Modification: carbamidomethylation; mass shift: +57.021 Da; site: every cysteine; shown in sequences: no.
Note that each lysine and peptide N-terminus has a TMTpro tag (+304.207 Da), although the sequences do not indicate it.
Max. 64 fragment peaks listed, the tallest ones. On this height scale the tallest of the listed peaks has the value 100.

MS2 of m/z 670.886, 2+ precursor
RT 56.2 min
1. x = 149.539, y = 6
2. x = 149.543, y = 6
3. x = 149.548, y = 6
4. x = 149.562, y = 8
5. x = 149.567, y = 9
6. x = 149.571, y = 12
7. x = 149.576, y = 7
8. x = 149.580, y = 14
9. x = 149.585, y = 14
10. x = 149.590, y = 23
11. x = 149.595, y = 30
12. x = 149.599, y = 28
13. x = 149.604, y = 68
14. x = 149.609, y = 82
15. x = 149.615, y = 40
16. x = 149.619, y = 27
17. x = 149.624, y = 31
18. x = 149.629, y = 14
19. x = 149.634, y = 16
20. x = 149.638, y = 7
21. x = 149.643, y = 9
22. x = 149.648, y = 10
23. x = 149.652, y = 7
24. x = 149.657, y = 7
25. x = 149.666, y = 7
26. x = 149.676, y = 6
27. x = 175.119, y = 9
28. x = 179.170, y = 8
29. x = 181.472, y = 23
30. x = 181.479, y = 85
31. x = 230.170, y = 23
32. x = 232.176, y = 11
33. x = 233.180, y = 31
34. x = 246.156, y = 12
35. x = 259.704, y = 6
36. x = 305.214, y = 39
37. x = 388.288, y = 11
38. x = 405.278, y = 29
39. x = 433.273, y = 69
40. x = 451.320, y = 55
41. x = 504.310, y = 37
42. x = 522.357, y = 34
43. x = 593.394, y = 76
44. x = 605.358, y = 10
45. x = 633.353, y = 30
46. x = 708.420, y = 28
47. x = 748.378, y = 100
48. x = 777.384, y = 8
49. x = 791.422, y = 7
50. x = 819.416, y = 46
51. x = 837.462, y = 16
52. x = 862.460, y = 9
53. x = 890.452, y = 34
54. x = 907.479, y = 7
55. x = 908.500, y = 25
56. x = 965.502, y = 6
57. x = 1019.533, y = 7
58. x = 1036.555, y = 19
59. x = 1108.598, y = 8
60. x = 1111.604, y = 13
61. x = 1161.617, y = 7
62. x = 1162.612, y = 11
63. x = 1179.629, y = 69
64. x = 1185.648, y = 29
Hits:
- QAEDAAK: confident, 99%
Monoisotopic mass: 1339.7593 Da | Share of listed intensity explained: 42% | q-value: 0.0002
Labelled peaks: 305.214 is tag ion, 405.278 is a_1, 433.273 is b_1, 451.320 is y_1, 504.310 is b_2, 522.357 is y_2, 593.394 is y_3, 605.358 is a_3, 633.353 is b_3, 708.420 is y_4, 748.378 is b_4, 791.422 is a_5, 819.416 is b_5, 837.462 is y_5, 862.460 is a_6, 890.452 is b_6, 908.500 is y_6

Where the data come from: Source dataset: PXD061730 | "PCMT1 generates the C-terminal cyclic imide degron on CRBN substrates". Species listed for the study: Homo sapiens and Mus musculus. Conditions of this sample: run type: fraction series; material: hippocampus; tmt channels: wild type and Crbn knockout mice (4 each); fraction: 10. The digest was prepared with trypsin. Run on Orbitrap Eclipse, fragmented with HCD.